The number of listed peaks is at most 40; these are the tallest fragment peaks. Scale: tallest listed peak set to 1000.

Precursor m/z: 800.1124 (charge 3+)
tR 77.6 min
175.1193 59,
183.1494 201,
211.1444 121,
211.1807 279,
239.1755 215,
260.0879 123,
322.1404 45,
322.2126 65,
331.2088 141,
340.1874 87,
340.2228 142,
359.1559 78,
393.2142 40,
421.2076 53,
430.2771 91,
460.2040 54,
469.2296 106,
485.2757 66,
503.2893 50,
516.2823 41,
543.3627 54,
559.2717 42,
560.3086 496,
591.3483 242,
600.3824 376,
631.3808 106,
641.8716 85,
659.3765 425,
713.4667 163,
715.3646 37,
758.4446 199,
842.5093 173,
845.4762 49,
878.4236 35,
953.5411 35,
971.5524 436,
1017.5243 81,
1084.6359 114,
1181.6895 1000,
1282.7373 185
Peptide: (+26)-LVTYGVVSGDVTPIEEIGLVGVR - strong, 90%
Precursor error: -0.1 ppm
Intensity explained: 96%
Source protein: Allophycocyanin alpha chain (apcA, Q01951)
Species: Synechocystis sp.
Observed mass: 2397.315 Da
Order not fixed by the main ion series: L1-V2, G9-D10, G21-V22
Annotated peaks:
- y1, 175.1193
- internal-PI-CO, 183.1494
- internal-PI, 211.1444
- a2, 211.1807
- b2, 239.1755
- internal-SGD, 260.0879
- internal-TYG, 322.1404
- b3-H2O, 322.2126
- y3, 331.2088
- internal-PIE, 340.1874
- b3, 340.2228
- internal-VSGD, 359.1559
- internal-VTYG, 421.2076
- y4, 430.2771
- internal-PIEE, 469.2296
- b4-H2O, 485.2757
- b4, 503.2893
- y5, 543.3627
- b5, 560.3086
- y11 2+, 591.3483
- y6, 600.3824
- a6, 631.3808
- y12 2+, 641.8716
- b6, 659.3765
- y7, 713.4667
- b7, 758.4446
- y8, 842.5093
- b8, 845.4762
- y9-H2O, 953.5411
- y9, 971.5524
- b10, 1017.5243
- y10, 1084.6359
- y11, 1181.6895
- y12, 1282.7373

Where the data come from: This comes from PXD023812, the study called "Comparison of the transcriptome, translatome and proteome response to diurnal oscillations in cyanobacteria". The analysed material came from Synechocystis sp. PCC 6803 substr. GT-I. The sample: strain: PCC 6803 substrain GT-I; material: cells; medium: BG-11; setting: turbidostat photobioreactor, artificial day-night light regime, 7% CO2. Peptides were generated by digestion with trypsin. MS2 spectra: HCD, acquired on Q Exactive HF.